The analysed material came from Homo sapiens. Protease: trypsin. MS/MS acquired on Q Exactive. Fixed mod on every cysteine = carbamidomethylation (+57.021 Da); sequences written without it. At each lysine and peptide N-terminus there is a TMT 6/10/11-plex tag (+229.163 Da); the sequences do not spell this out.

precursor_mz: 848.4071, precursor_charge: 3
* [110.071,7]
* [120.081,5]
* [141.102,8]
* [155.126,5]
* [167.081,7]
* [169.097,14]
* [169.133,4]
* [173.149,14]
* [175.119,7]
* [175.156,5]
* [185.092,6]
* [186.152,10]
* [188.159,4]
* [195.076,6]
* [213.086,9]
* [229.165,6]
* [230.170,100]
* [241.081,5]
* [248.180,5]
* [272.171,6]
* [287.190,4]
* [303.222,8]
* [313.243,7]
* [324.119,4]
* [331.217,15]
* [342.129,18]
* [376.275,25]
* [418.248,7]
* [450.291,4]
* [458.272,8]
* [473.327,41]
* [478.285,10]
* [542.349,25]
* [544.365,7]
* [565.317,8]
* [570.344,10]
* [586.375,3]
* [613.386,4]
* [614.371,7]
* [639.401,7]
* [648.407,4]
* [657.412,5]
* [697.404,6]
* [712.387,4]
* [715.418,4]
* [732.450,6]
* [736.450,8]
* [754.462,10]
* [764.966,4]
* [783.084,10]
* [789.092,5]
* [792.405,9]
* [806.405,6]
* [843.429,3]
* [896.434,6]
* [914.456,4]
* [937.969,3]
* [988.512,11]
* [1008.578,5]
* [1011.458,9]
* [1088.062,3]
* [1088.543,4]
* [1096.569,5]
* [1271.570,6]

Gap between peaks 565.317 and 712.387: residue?
A difference of 147.070 is observed; it matches phenylalanine (F), residue mass 147.068.

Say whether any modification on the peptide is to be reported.
Yes: phosphorylation on S5 and phosphorylation on S13.

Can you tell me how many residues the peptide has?
15 residues in total.

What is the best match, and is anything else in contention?
TFSFS(+79.97)DDENKPPS(+79.97)PK
P(correct): 0.99

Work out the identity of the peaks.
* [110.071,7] ?
* [120.081,5] imm(F)
* [141.102,8] ?
* [155.126,5] ?
* [167.081,7] ?
* [169.097,14] ?
* [169.133,4] ?
* [173.149,14] ?
* [175.119,7] ?
* [175.156,5] ?
* [185.092,6] ?
* [186.152,10] ?
* [188.159,4] ?
* [195.076,6] ?
* [213.086,9] ?
* [229.165,6] ?
* [230.170,100] whole tag
* [241.081,5] ?
* [248.180,5] ?
* [272.171,6] ?
* [287.190,4] ?
* [303.222,8] a1
* [313.243,7] ?
* [324.119,4] ?
* [331.217,15] b1
* [342.129,18] ?
* [376.275,25] y1
* [418.248,7] ?
* [450.291,4] a2
* [458.272,8] ?
* [473.327,41] y2
* [478.285,10] b2
* [542.349,25] y3-H3PO4
* [544.365,7] ?
* [565.317,8] b3
* [570.344,10] ?
* [586.375,3] ?
* [613.386,4] ?
* [614.371,7] ?
* [639.401,7] y4-H3PO4
* [648.407,4] ?
* [657.412,5] ?
* [697.404,6] ?
* [712.387,4] b4
* [715.418,4] ?
* [732.450,6] ?
* [736.450,8] y5-H3PO4
* [754.462,10] ?
* [764.966,4] ?
* [783.084,10] ?
* [789.092,5] ?
* [792.405,9] ?
* [806.405,6] b10-H3PO4^2
* [843.429,3] ?
* [896.434,6] b6-H3PO4
* [914.456,4] ?
* [937.969,3] ?
* [988.512,11] ?
* [1008.578,5] ?
* [1011.458,9] b7-H3PO4
* [1088.062,3] ?
* [1088.543,4] ?
* [1096.569,5] ?
* [1271.570,6] ?

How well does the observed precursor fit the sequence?
Compared with the calculated m/z (848.4074), the error amounts to -0.3 ppm.